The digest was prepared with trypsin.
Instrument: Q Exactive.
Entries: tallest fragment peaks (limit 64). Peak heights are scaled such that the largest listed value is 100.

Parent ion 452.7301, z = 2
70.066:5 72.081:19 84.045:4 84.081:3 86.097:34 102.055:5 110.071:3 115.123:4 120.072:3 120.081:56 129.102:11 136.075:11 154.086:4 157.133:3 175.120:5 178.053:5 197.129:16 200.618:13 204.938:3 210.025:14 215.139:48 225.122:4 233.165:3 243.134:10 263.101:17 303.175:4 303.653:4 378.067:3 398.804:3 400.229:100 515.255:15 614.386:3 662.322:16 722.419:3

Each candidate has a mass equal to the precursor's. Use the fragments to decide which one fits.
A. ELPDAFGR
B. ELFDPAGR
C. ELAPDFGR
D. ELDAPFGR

The answer is ELFDPAGR, option B. Matched fragment ions of the b and y series: 3 for A, 7 for B, 3 for C and 3 for D.

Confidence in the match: 0.99
Fragment assignments:
70.066: imm. P
84.045: imm. E-H2O
86.097: imm. L/I
102.055: a1+
120.081: imm. F
175.120: y1+
200.618: y4++
215.139: a2+
225.122: b2-H2O+
243.134: b2+
263.101: internal-FD
303.175: y3+
400.229: y4+
515.255: y5+
662.322: y6+